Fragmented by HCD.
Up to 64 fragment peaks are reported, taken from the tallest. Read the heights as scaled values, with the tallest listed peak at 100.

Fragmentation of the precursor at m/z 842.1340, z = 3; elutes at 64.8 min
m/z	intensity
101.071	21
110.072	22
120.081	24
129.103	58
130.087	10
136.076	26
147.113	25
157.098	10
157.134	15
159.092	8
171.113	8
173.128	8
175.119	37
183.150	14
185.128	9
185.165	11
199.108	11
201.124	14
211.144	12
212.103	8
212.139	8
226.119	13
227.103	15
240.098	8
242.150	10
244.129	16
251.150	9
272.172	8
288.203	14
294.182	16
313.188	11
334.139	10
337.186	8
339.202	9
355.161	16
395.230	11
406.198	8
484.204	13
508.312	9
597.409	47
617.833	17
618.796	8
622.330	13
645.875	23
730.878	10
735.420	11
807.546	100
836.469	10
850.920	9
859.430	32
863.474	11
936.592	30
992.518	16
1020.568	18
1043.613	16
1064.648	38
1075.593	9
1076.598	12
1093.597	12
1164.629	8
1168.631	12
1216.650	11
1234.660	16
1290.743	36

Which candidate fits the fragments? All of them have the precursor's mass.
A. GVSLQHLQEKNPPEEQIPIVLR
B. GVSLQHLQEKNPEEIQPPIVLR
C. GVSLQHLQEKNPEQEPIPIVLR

Answer C: GVSLQHLQEKNPEQEPIPIVLR. The b and y ion matches total 14 for A, 16 for B and 19 for C.

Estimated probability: 99%
Peak identities: y7 (807.546), a2 (129.103), y5 (597.409), y9 (1064.648), y1 (175.119), y11 (1290.743), b15++ (859.430), y8 (936.592), y11++ (645.875), Imm-H (110.072), Imm-Q (101.071), y17++ (1020.568), b11++ (617.833), internal-PEQ (355.161), b3 (244.129), b9 (992.518), b11 (1234.660), internal-PE (227.103), internal-PI-CO (183.150), y2 (288.203), internal-SL (201.124), b3-H2O (226.119), internal-PEQE (484.204), b6 (622.330), internal-PI (211.144), b7 (735.420), b8 (863.474), b11-H2O (1216.650), internal-PE-CO (199.108), internal-LQ (242.150), b13++ (730.878), b2 (157.098), internal-HL (251.150), y18-H2O++ (1075.593), b4-H2O (339.202), b15-NH3++ (850.920), internal-NP (212.103), internal-SL-CO (173.128)